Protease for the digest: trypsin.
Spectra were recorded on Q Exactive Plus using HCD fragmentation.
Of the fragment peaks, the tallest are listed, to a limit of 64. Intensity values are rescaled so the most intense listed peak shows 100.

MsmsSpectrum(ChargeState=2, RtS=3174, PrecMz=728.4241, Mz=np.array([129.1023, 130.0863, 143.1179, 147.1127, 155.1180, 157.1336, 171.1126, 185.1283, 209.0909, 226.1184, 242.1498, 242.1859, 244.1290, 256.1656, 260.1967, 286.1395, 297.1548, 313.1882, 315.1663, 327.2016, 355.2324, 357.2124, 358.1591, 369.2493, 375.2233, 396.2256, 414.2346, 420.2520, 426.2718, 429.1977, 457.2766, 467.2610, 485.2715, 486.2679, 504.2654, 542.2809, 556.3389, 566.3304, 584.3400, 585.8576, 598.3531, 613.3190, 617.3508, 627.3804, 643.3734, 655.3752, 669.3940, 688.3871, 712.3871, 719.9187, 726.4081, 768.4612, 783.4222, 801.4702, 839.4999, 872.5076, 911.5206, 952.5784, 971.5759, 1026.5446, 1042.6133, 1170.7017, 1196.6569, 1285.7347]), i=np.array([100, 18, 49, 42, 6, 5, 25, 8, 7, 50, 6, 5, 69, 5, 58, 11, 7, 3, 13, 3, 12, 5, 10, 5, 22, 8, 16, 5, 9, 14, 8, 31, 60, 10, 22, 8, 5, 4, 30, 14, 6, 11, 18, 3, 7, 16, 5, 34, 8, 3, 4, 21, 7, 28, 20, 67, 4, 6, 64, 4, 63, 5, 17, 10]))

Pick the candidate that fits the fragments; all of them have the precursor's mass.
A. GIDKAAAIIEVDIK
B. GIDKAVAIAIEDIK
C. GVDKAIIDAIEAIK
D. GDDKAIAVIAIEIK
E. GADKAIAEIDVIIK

Option B: GIDKAVAIAIEDIK. Compare the matched b and y ions: 15 for A, 25 for B, 6 for C, 4 for D and 5 for E.

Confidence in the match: high
Peak annotations:
  147.1127 y1+
  260.1967 y2+
  375.2233 y3+
  504.2654 y4+
  617.3508 y5+
  688.3871 y6+
  801.4702 y7+
  872.5076 y8+
  971.5759 y9+
  1042.6133 y10+
  1170.7017 y11+
  585.8576 y11++
  1285.7347 y12+
  643.3734 y12++
  171.1126 b2+
  286.1395 b3+
  414.2346 b4+
  485.2715 b5+
  584.3400 b6+
  655.3752 b7+
  768.4612 b8+
  839.4999 b9+
  420.2520 b9++
  952.5784 b10+
  1196.6569 b12+
  129.1023 y1-H2O+
  130.0863 y1-NH3+
  242.1859 y2-H2O+
  357.2124 y3-H2O+
  396.2256 b4-H2O+
  467.2610 b5-H2O+
  566.3304 b6-H2O+
  143.1179 a2+
  457.2766 a5+
  627.3804 a7+
  157.1336 internal AI-CO
  185.1283 internal AI
  242.1498 internal AVA
  244.1290 internal DK
  256.1656 internal AIA
  315.1663 internal DKA
  355.2324 internal AVAI
  358.1591 internal IED
  369.2493 internal AIAI
  429.1977 internal AIED